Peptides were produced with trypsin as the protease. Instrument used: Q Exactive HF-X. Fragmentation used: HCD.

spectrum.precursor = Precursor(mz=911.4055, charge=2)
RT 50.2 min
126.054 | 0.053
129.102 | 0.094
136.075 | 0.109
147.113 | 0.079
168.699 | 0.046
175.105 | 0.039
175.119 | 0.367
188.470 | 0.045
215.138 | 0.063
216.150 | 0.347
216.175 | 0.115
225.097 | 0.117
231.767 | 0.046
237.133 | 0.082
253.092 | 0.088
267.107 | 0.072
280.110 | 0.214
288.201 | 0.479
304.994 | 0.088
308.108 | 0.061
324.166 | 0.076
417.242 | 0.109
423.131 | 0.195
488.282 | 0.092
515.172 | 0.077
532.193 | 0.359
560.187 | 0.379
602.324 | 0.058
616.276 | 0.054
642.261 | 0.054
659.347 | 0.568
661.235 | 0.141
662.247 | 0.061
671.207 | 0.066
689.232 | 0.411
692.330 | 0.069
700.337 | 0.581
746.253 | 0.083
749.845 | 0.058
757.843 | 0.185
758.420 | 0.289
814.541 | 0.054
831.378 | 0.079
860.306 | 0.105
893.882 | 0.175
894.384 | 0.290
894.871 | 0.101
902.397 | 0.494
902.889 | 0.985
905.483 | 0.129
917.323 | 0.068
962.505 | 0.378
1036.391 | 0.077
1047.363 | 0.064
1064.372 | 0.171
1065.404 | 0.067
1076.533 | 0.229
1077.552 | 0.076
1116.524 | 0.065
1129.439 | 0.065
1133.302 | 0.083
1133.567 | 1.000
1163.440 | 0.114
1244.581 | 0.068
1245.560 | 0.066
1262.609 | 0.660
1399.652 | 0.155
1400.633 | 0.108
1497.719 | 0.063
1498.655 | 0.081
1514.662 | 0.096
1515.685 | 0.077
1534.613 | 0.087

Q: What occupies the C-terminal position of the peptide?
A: That is arginine (R).

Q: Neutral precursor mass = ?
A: A neutral mass of 1820.796 Da follows from (m/z − 1.00728) × 2.

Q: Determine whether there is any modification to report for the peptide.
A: Yes. On the peptide: carbamidomethylation on C1.

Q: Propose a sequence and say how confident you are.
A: C[Carbamidomethyl]FDHEGNGFVGNAEIR
Estimated confidence: 99%

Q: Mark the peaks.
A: 175.119 = y1+, 225.097 = internal DH-CO, 253.092 = internal DH, 267.107 = internal HE, 280.110 = a2+, 288.201 = y2+, 308.108 = b2+, 417.242 = y3+, 423.131 = b3+, 488.282 = y4+, 532.193 = a4+, 560.187 = b4+, 602.324 = y5+, 659.347 = y6+, 661.235 = a5+, 689.232 = b5+, 700.337 = y13++, 746.253 = b6+, 757.843 = y14++, 758.420 = y7+, 831.378 = y15++, 860.306 = b7+, 902.397 = p-H2O++, 902.889 = p-NH3++, 905.483 = y8+, 917.323 = b8+, 962.505 = y9+, 1036.391 = a9+, 1047.363 = b9-NH3+, 1064.372 = b9+, 1076.533 = y10+, 1116.524 = y11-NH3+, 1133.567 = y11+, 1163.440 = b10+, 1244.581 = y12-H2O+, 1262.609 = y12+, 1399.652 = y13+, 1534.613 = b14+

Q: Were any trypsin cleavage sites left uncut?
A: No missed cleavages.